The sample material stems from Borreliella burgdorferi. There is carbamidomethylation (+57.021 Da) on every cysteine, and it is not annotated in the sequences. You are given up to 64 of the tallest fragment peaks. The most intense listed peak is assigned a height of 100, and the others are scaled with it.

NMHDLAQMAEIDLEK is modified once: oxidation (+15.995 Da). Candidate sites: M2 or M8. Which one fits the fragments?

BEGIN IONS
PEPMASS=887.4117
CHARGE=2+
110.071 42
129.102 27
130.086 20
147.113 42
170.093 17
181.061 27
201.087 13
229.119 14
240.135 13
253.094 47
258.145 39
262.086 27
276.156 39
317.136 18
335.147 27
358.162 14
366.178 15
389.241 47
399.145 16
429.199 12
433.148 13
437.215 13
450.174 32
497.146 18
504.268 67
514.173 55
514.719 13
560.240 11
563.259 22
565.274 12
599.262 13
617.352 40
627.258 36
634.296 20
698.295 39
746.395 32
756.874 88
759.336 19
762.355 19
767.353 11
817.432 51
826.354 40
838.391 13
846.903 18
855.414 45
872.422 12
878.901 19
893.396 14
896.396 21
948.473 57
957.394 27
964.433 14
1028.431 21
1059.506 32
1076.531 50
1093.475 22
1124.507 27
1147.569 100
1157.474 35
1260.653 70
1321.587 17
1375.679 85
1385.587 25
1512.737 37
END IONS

M2 carries the modification: NM[+15.9949]HDLAQMAEIDLEK. Judged by y13++ at 756.874, y10 at 1147.569 and y12 at 1375.679, the fit is to M2 and not to M8.

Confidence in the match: confident
Identified fragments:
mz,ion
110.071,imm. H
129.102,y1-H2O
130.086,y1-NH3
147.113,y1
201.087,int(AE)
229.119,int(DL)
253.094,int(HD)
258.145,y2-H2O
262.086,b2
276.156,y2
335.147,b3-CH4SO
358.162,int(EID)
366.178,int(HDL)
389.241,y3
399.145,b3
429.199,int(AEID)
437.215,int(HDLA)
450.174,b4-CH4SO
497.146,b4-NH3
504.268,y4
514.173,b4
514.719,b9++
563.259,b5-CH4SO
599.262,a5
617.352,y5
627.258,b5
634.296,b6-CH4SO
698.295,b6
746.395,y6
756.874,y13++
762.355,b7-CH4SO
817.432,y7
826.354,b7
855.414,prec-CH4SO++
878.901,prec-NH3++
893.396,b8-CH4SO
948.473,y8
957.394,b8
964.433,b9-CH4SO
1028.431,b9
1059.506,y9-NH3
1076.531,y9
1093.475,b10-CH4SO
1147.569,y10
1157.474,b10
1260.653,y11
1321.587,b12-CH4SO
1375.679,y12
1385.587,b12
1512.737,y13